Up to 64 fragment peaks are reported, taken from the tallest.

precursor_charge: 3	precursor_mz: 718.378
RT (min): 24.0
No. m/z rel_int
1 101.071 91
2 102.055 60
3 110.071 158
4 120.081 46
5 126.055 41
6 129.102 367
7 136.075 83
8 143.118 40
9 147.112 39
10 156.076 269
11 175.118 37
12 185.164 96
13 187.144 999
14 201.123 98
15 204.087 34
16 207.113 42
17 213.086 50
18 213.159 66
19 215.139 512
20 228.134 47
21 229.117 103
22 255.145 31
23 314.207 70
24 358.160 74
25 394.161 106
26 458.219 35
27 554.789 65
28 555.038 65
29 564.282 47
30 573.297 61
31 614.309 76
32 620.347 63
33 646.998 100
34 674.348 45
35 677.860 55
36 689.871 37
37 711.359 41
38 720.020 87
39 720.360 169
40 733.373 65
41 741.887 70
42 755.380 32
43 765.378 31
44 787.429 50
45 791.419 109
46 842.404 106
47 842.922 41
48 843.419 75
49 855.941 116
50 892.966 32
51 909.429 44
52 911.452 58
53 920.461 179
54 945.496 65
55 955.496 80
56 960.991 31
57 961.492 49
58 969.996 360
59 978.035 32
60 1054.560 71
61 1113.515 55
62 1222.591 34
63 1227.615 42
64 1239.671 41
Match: TIVEEVQDGKVISSREQVH
Confidence in the match: 0.99
Modifications: none | Molecular formula: C91H153N27O33 | Calculated mass: 2152.1124 Da | Protein: Keratin, type I cytoskeletal 17 (KRT17, Q04695) | Residues: 410-428 | Taxon: Homo sapiens | Neutral mass: 2152.112 Da
Matched peaks:
immonium Q: 101.071
immonium E: 102.055
immonium H: 110.071
y1: 156.076
int(IV-CO): 185.164
a2: 187.144
int(IS): 201.123
int(IV): 213.159
b2: 215.139
int(VQ): 228.134
int(VE): 229.117
y2: 255.145
b3: 314.207
int(VEE): 358.160
y11 2+: 620.347
y17 3+: 646.998
y12 2+: 677.860
y13-NH3 2+: 733.373
y13 2+: 741.887
y6: 755.380
y14 2+: 791.419
y7: 842.404
y15 2+: 855.941
y16-H2O 2+: 911.452
y16 2+: 920.461
y8: 955.496
y17-H2O 2+: 960.991
y17-H2O 2+ M+1: 961.492
y17 2+: 969.996
y9: 1054.560
y11: 1239.671

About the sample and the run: The sample comes from Homo sapiens. Precursor fragmentation: HCD.